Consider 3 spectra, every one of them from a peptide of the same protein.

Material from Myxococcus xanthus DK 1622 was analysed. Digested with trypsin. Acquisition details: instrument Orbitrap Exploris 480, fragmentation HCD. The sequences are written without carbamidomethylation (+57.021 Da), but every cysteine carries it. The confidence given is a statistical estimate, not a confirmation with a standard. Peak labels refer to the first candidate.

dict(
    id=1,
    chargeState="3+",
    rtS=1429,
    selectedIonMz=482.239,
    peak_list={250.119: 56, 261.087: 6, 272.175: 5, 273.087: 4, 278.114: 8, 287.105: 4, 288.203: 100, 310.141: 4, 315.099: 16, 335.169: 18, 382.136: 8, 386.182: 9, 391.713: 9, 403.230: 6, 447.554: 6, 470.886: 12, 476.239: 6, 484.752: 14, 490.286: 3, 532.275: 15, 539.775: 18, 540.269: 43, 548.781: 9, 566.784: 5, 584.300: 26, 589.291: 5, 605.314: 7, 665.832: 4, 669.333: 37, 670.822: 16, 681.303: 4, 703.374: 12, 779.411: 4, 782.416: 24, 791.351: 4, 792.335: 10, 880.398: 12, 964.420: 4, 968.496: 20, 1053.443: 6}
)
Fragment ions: y2+ +IR (288.203); y3+ +D (403.230); y4+ +E (532.275); y5+ +H (669.333); y5++ (335.169); y6+ +L (782.416); y6++ (391.713); y7+ +W (968.496); y7++ (484.752); y8++ +Q (548.781); y9++ +A (584.300); y10++ +Y (665.832); b2+ +NY (278.114); y8-H2O++ (539.775); y8-NH3++ (540.269); b2-NH3+ (261.087); a2+ (250.119); precursor-H2O+++ (476.239); int(HED) (382.136); int(AQW) (386.182)
Plausible peptides:
- NYAQWLHEDIR, near certain

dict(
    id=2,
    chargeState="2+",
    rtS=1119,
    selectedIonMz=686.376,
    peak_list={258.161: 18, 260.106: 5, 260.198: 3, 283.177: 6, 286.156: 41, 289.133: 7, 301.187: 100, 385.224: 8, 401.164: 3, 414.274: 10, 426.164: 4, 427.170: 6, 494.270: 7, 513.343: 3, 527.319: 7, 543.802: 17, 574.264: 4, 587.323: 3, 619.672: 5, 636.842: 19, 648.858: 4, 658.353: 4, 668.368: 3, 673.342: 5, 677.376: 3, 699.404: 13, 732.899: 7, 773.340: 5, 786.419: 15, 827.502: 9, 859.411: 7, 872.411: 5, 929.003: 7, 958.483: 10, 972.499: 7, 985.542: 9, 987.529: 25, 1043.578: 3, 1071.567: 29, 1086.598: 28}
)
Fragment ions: y3+ +PGK (301.187); y4+ +L (414.274); y5+ +V (513.343); y7+ +GE (699.404); y8+ +K (827.502); y9+ +C (987.529); y9++ (494.270); y10+ +V (1086.598); y10++ (543.802); y11++ +W (636.842); b2+ +VW (286.156); b3+ +V (385.224); b7+ (859.411); b8+ +V (958.483); b9+ +L (1071.567); y3-H2O+ (283.177); a2+ (258.161); a9+ (1043.578); precursor-H2O++ (677.376); int(VC) (260.106); int(CK) (289.133)
Plausible peptides:
- VWVCKGEVLPGK, near certain

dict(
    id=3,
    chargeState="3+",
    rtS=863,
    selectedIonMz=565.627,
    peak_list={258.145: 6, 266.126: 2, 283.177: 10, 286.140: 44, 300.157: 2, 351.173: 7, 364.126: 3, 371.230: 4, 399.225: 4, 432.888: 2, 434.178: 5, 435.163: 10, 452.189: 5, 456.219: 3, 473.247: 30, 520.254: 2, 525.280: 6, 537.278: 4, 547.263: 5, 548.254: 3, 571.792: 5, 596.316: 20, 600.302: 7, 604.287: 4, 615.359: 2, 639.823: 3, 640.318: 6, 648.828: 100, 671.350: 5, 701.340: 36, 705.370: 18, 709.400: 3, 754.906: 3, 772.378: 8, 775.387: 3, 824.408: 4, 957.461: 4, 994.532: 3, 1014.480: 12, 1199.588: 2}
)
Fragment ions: y4+ (473.247); y5+ +M (604.287); y6+ +P (701.340); y6++ (351.173); y7+ +A (772.378); y9+ +GQ (957.461); y10+ +G (1014.480); y11++ +K (571.792); y12+ +G (1199.588); y12++ (600.302); y13++ +P (648.828); y14++ +L (705.370); y15++ +V (754.906); b3+ +GEV (286.140); b4+ +L (399.225); b11+ (994.532); y4-NH3+ (456.219); y13-H2O++ (639.823); y13-NH3++ (640.318); a3+ (258.145); a4+ (371.230); int(PGK) (283.177); int(PGKGGQ) (525.280)
Plausible peptides:
- GEVLPGKGGQAPMPSNR, near certain

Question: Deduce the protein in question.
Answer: Small ribosomal subunit protein uS3 (rpsC, Q1D769).

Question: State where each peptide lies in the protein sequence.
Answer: NYAQWLHEDIR (27-37), VWVCKGEVLPGK (199-210), GEVLPGKGGQAPMPSNR (204-220).

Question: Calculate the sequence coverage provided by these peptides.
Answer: Coverage 15% (33/220 residues).